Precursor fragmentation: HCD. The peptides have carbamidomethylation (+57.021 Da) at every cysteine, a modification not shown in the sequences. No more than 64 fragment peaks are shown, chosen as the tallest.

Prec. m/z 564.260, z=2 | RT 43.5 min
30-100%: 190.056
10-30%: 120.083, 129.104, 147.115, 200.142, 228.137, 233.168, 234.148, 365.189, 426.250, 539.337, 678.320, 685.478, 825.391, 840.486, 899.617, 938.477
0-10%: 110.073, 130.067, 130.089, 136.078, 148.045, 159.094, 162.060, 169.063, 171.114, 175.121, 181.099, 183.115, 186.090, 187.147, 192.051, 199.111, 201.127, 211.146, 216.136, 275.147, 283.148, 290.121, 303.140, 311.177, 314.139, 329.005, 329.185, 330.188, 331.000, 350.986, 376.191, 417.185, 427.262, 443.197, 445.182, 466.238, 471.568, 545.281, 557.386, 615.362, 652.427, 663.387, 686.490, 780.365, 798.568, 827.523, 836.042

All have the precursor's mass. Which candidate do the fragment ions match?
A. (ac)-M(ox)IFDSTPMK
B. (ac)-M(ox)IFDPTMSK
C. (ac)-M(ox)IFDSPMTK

Chosen: B ((ac)-M(ox)IFDPTMSK).

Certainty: 90%
Identified fragments: 190.06 [b1]; 938.48 [y8]; 825.39 [y7]; 678.32 [y6]; 120.08 [F immonium]; 129.10 [y1-H2O]; 234.15 [y2]; 365.19 [y3]; 147.12 [y1]; 162.06 [a1]; 545.28 [y5-H2O]; 466.24 [y4]; 303.14 [b2]; 376.19 [int. IFD]; 199.11 [int. PT]; 130.09 [y1-NH3]; 417.19 [int. PTMS]; 216.14 [y2-H2O]; 275.15 [a2]; 171.11 [int. PT-CO]; 314.14 [int. DPT]; 445.18 [int. DPTM]; 181.10 [int. PT-H2O]